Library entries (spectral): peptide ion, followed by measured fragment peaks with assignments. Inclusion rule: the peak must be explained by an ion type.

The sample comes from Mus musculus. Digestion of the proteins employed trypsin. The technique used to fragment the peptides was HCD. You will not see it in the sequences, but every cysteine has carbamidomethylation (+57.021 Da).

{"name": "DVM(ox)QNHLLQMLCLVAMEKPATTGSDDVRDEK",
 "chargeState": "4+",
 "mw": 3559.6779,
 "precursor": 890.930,
 "masses": [258.144,274.121,276.155,373.190,548.267,613.787,646.353,670.327,695.827,750.344,759.873,760.371,806.881,824.390,854.384,925.433,967.466,974.968,1020.455,1031.510,1111.526,1121.511,1168.076,1226.565,1339.651,1390.648,1507.714],
 "heights": [20,13,13,9,44,41,24,22,23,20,15,16,9,15,16,100,34,78,16,50,64,12,17,37,30,73,11],
 "label": ["y2-H2O","internal LC","y2","internal LQM","b9²⁺","b10²⁺","y5","b11²⁺","y13²⁺","b12²⁺","y14²⁺","y14²⁺ iso1","b13²⁺","y15²⁺","b7","y17²⁺","b8","y18²⁺","y9","y19²⁺","y20²⁺","y10","y21²⁺","b10","b11","y13","b27²⁺"]}
How sure: almost certain

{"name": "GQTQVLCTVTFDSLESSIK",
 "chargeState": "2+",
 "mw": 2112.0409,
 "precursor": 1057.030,
 "masses": [169.060,186.087,230.113,269.124,287.133,329.181,397.183,415.191,434.261,496.251,497.237,514.262,563.303,610.326,627.346,763.421,878.444,1025.508,1026.516,1126.559,1127.566,1225.630,1226.631,1326.678,1327.678,1486.718,1599.797],
 "heights": [17,54,63,24,18,38,22,16,31,19,27,38,22,15,19,40,31,35,36,80,100,35,47,51,79,60,55],
 "label": ["b2-NH3","b2","internal QT","b3-H2O","b3","internal TQV","b4-H2O","b4","y4","b5-H2O","b5-NH3","b5","y5","b6-NH3","b6","y7","y8","y9","y9 iso1","y10","y10 iso1","y11","y11 iso1","y12","y12 iso1","y13","y14"]}
How sure: almost certain